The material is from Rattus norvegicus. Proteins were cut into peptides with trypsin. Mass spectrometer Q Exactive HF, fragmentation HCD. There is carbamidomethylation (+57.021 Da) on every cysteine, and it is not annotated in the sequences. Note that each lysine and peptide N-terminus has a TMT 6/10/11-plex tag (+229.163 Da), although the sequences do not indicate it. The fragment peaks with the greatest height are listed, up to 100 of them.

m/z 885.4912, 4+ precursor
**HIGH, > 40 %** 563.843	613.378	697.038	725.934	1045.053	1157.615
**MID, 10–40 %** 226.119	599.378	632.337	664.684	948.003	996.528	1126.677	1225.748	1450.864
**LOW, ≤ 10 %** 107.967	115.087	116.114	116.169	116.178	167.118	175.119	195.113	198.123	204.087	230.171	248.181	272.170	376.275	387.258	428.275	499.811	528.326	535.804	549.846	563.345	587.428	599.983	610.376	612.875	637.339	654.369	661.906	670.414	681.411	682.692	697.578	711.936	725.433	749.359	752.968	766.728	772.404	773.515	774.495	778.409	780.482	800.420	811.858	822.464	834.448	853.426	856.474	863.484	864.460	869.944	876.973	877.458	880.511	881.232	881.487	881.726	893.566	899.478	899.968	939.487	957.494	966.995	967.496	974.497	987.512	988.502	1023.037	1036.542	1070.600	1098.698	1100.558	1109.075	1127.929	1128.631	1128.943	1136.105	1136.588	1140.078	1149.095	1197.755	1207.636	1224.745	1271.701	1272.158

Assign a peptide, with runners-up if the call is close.
- KWPQGAVPQPPPPTPTTTEITTTPERPR (confidence 99%)

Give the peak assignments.
613.378 b7++; 1045.053 y19++; 563.843 b6++; 1157.615 y21++; 697.038 y19+++; 725.934 b9++; 1225.748 b7+; 996.528 y18++; 948.003 y17++; 226.119 PQ internal; 632.337 y17+++; 1126.677 b6+; 1450.864 b9+; 664.684 y18+++; 1036.542 y19-NH3++; 773.515 b2+; 881.487 parent-NH3++++ 13C; 899.478 y16++; 1197.755 a7+; 499.811 b4++; 587.428 b1+; 800.420 y14++; 528.326 b5++; 198.123 PQ-CO internal; 428.275 y3+; 230.171 whole tag; 195.113 PP internal; 1100.558 y20-NH3++; 387.258 b2++; 272.170 y2+; 1109.075 y20++; 654.369 y5+; 1070.600 y9+; 881.232 parent-NH3++++; 175.119 y1+; 856.474 y7+; 661.906 b8++; 167.118 PP-CO internal; 637.339 y5-NH3+; 987.512 y18-H2O++; 599.983 y16+++; 1149.095 y21-NH3++; 535.804 y9++

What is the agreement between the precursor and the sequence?
Theory gives m/z 885.4910; the error is then +0.2 ppm.

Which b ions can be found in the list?
b1, b2, b4, b5, b6, b7, b8 and b9.

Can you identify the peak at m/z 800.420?
The peak at m/z 800.420 is the ion y14++, which here means the last 14 residues (PTTTEITTTPERPR), charge 2+.

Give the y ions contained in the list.
y1, y2, y3, y5, y7, y9, y14, y16, y17, y18, y19, y20 and y21.